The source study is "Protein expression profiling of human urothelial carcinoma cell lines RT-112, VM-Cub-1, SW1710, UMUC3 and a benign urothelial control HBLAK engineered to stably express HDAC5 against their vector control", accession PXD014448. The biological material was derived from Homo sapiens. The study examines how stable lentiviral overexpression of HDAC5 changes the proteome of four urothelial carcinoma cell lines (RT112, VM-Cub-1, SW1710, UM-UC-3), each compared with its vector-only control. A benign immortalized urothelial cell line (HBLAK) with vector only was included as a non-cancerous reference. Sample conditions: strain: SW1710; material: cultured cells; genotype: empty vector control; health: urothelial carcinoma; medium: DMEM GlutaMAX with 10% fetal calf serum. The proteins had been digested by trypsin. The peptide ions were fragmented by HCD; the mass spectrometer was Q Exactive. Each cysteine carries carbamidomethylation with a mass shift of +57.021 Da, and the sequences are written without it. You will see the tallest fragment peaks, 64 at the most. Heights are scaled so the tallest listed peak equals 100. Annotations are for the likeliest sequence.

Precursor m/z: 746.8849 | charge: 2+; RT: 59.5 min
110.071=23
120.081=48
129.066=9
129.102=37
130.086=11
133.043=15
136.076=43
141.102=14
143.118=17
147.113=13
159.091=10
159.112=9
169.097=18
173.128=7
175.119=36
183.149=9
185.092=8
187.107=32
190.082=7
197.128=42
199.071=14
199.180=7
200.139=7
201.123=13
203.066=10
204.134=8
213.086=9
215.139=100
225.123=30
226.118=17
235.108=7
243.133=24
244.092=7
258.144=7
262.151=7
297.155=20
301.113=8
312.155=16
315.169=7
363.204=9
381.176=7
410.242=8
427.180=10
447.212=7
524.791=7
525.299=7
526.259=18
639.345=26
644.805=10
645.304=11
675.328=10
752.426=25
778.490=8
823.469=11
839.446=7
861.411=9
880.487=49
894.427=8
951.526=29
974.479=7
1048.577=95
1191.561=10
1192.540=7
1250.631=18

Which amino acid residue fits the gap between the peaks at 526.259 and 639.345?
The gap equals 113.086 and corresponds to leucine or isoleucine (L/I), which has a residue mass of 113.084.

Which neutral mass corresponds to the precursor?
1491.755 Da, which is the difference m/z − 1.00728 multiplied by 2.

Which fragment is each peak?
175.119 -> y1 | 262.151 -> y2 | 363.204 -> y3 | 526.259 -> y4 | 639.345 -> y5 | 752.426 -> y6 | 823.469 -> y7 | 880.487 -> y8 | 951.526 -> y9 | 1048.577 -> y10 | 524.791 -> y10^2 | 1250.631 -> y12 | 243.133 -> b2 | 225.123 -> b2-H2O | 312.155 -> b3-H2O | 427.180 -> b4-H2O | 215.139 -> a2 | 129.066 -> int. AG | 141.102 -> int. PA-CO | 169.097 -> int. PA | 173.128 -> int. LS-CO | 185.092 -> int. DP-CO | 201.123 -> int. LS | 203.066 -> int. SD | 213.086 -> int. DP | 226.118 -> int. PAG | 297.155 -> int. PAGA | 410.242 -> int. PAGAI | 136.076 -> imm. Y

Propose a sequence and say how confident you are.
ELSDPAGAIIYTSR, firm